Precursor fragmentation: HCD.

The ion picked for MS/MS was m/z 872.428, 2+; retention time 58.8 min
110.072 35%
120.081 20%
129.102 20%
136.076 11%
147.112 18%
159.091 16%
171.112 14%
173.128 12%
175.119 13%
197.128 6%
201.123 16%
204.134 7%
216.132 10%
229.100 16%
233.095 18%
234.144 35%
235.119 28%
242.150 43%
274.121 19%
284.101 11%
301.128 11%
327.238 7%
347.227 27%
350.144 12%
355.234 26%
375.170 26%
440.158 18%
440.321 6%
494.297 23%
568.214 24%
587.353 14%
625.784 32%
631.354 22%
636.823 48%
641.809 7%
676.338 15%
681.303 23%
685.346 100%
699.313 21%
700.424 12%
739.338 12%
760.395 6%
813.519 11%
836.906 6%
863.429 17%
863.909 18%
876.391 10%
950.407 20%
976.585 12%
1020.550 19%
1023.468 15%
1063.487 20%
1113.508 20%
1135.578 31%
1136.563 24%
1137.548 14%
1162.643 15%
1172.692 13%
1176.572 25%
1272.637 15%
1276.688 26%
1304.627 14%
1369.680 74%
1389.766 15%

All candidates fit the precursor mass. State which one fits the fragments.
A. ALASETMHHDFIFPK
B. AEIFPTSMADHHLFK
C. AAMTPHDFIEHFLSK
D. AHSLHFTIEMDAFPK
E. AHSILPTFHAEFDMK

(C)

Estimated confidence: 99%
Peak identities: 110.072 [imm. H], 120.081 [imm. F], 129.102 [y1-18], 147.112 [y1], 173.128 [internal LS-28], 201.123 [internal LS], 216.132 [y2-18], 233.095 [internal MT], 234.144 [y2], 235.119 [internal PH], 274.121 [b3], 347.227 [y3], 350.144 [internal PHD], 375.170 [b4], 494.297 [y4], 625.784 [b11^2], 631.354 [y5], 636.823 [y10^2], 676.338 [y11-18^2], 685.346 [y11^2], 699.313 [b12^2], 739.338 [internal PHDFIE], 760.395 [y6], 836.906 [y14^2], 863.429 [precursor-18^2], 863.909 [precursor-17^2], 1020.550 [y8], 1113.508 [b10], 1135.578 [y9], 1272.637 [y10], 1369.680 [y11]